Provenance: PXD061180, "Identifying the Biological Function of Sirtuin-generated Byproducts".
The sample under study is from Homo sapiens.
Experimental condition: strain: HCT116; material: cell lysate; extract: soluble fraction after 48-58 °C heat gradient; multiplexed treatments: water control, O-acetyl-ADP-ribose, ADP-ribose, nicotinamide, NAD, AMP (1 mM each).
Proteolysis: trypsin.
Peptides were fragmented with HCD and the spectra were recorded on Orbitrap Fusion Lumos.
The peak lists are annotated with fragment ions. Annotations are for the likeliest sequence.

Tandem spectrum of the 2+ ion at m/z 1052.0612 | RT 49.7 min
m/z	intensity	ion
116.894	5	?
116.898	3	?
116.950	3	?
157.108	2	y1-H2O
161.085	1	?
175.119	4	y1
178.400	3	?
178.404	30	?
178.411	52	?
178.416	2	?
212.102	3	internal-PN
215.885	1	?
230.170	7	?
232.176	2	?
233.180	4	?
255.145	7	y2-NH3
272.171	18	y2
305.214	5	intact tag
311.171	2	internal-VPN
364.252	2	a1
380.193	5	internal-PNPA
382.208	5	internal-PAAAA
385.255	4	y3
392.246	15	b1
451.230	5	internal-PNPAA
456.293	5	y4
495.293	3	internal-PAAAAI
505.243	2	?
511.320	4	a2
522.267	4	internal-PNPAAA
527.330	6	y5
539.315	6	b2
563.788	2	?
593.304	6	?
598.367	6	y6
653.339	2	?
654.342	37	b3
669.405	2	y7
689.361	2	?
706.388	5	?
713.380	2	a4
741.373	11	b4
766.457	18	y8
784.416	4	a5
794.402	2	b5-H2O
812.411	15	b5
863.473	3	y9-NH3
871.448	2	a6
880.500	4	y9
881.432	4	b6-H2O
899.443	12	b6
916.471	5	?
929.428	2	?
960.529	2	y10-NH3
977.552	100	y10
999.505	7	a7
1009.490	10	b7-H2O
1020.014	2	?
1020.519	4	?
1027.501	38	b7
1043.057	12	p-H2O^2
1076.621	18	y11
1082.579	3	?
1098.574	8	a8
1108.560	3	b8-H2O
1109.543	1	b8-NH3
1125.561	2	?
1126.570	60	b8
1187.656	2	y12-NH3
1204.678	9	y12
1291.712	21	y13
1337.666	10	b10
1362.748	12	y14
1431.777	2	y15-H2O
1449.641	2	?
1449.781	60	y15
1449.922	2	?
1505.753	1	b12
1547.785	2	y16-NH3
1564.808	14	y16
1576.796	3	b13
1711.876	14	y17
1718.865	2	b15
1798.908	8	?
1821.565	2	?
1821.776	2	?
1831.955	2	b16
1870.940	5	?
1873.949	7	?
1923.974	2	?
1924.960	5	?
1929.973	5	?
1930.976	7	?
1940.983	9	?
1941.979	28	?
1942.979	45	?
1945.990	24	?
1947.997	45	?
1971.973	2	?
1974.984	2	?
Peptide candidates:
1. [+304.2071]-SFDSASQVPNPAAAAIPR, 99%
Modified residues: a TMTpro tag on the N-terminus | Measured neutral mass: 2102.108 Da